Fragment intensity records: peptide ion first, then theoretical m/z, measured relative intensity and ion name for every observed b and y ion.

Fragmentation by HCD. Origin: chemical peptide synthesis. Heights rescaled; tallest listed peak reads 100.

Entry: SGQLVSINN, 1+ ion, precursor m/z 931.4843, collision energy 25
133.061 1 y1
247.104 29 y2
273.119 27 b3
360.188 6 y3
386.203 70 b4
447.220 32 y4
485.272 100 b5
546.288 22 y5
572.304 40 b6
659.372 12 y6
685.388 24 b7
787.431 3 y7
799.431 13 b8

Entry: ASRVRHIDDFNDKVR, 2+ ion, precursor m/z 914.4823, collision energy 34
175.119 58 y1
274.187 3 y2
315.178 4 b3
402.282 44 y3
468.262 6 b8^2+
517.309 4 y4
525.776 5 b9^2+
570.347 4 b5
713.845 14 b12^2+
757.397 4 y12^2+
777.892 5 b13^2+
778.421 40 y6
893.448 100 y7
935.517 23 b8
1050.544 10 b9
1258.617 9 y10
1311.655 3 b11
1426.682 6 b12

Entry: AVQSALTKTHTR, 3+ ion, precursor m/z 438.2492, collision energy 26
171.113 15 b2
175.119 1 y1
207.116 1 y3^2+
257.640 1 y4^2+
276.167 1 y2
299.171 3 b3
321.688 1 y5^2+
372.212 3 y6^2+
386.203 1 b4
413.226 2 y3
428.754 5 y7^2+
457.241 1 b5
464.272 8 y8^2+
507.788 42 y9^2+
514.273 5 y4
519.291 1 b10^2+
571.817 100 y10^2+
621.352 6 y11^2+
642.368 3 y5
743.416 5 y6
856.500 2 y7
927.537 1 y8
1014.569 1 y9

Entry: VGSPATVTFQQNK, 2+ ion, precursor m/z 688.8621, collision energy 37
147.113 11 y1
157.097 59 b2
244.129 28 b3
261.156 32 y2
341.182 1 b4
383.198 1 y6^2+
389.214 31 y3
412.219 4 b5
513.267 3 b6
517.273 28 y4
567.301 12 y10^2+
664.341 44 y5
765.389 100 y6
864.457 45 y7
965.505 72 y8
988.510 1 b10
1036.542 37 y9
1116.568 3 b11
1133.595 17 y10
1220.627 1 y11
1277.648 4 y12

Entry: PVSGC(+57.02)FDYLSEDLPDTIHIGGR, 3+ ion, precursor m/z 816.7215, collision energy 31
175.119 5 y1
197.128 18 b2
232.140 2 y2
270.156 10 y5^2+
284.160 8 b3
289.162 24 y3
341.182 2 b4
377.222 6 y7^2+
402.246 16 y4
434.735 3 y8^2+
483.262 71 y9^2+
501.213 7 b5
539.305 28 y5
539.804 14 y10^2+
597.317 5 y11^2+
648.281 6 b6
652.389 9 y6
661.839 2 y12^2+
705.355 5 y13^2+
753.437 17 y7
761.897 2 y14^2+
763.308 21 b7
868.464 11 y8
900.942 2 y16^2+
926.371 16 b8
965.516 100 y9
974.476 2 y17^2+
1039.455 13 b9
1054.491 2 y18^2+
1078.600 7 y10
1083.002 3 y19^2+
1126.487 13 b10
1126.518 13 y20^2+
1176.052 1 y21^2+
1193.627 8 y11
1322.670 5 y12
1370.557 18 b12
1409.702 11 y13
1483.641 4 b13
1522.786 3 y14

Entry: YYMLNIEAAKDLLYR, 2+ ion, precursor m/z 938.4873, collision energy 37
175.119 14 y1
327.134 100 b2
338.182 7 y2
451.266 8 y3
458.174 21 b3
475.277 1 y8^2+
539.798 2 y9^2+
564.350 53 y4
571.258 2 b4
596.340 4 y10^2+
653.362 4 y11^2+
679.377 15 y5
685.301 3 b5
709.904 3 y12^2+
775.424 3 y13^2+
798.385 1 b6
807.472 12 y6
878.509 22 y7
949.547 41 y8
1078.589 63 y9
1191.673 26 y10
1305.716 36 y11
1418.800 17 y12
1549.841 7 y13

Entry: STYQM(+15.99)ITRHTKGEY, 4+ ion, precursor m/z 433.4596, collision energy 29
182.081 100 y1
189.087 24 b2
367.677 4 y6^2+
445.728 25 y7^2+
455.231 21 b11^3+
460.563 14 y11^3+
496.251 51 y8^2+
514.917 51 y12^3+
548.600 10 y13^3+
552.793 39 y9^2+
597.288 9 y5
626.311 49 y10^2+
682.343 18 b11^2+
690.340 45 y11^2+
771.872 6 y12^2+
890.448 16 y7